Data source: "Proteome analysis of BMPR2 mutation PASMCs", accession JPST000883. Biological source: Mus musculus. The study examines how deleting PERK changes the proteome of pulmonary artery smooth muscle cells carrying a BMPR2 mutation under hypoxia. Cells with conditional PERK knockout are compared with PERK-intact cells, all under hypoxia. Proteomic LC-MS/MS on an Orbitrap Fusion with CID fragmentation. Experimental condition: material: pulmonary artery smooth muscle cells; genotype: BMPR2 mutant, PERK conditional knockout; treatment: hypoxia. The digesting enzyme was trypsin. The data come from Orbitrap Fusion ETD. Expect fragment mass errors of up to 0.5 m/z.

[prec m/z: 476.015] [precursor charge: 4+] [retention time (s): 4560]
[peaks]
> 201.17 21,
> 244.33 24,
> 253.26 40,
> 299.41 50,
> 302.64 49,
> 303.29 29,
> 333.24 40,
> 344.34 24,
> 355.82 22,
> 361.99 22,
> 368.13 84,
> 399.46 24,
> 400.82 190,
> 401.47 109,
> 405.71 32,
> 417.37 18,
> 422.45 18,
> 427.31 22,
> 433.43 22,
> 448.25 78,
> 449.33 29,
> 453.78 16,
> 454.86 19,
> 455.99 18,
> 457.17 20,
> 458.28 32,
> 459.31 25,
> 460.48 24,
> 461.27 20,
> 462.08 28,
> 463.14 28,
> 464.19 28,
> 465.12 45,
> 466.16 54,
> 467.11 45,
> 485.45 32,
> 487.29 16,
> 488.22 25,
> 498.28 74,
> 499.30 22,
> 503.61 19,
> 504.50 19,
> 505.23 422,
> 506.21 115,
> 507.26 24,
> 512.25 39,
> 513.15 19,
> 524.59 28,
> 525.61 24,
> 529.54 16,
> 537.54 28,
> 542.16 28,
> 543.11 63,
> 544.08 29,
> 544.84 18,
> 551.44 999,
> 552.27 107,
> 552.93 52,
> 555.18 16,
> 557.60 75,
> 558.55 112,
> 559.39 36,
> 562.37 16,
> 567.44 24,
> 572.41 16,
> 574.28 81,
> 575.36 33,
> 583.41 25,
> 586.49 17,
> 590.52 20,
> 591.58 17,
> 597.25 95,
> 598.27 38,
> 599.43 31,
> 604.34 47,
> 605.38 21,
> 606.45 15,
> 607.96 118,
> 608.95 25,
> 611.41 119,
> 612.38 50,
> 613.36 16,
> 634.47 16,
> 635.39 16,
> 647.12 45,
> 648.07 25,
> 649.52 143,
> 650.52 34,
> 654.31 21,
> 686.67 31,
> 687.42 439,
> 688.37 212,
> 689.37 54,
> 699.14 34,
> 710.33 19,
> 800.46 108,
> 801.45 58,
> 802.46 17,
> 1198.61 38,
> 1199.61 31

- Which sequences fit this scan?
  LLIYAILPDGEVVGDSAR (99%)

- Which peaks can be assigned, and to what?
  y3 at 333.24; b7 2+ at 400.82; y4 at 448.25; y4 M+1 at 449.33; y5 at 505.23; y5 M+1 at 506.21; y11 2+ at 551.44; b5 at 574.28; b5 M+1 at 575.36; y6 at 604.34; y6 M+1 at 605.38; y12 2+ at 607.96; b12 2+ at 649.52; b6 at 687.42; b6 M+1 at 688.37; b7 at 800.46; b7 M+1 at 801.45; b11 at 1198.61; b11 M+1 at 1199.61

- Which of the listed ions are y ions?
  y3, y4, y5, y6, y11 and y12.

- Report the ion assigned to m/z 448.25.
  The ion at m/z 448.25 is y4, corresponding to the last 4 residues (DSAR), charge 1+.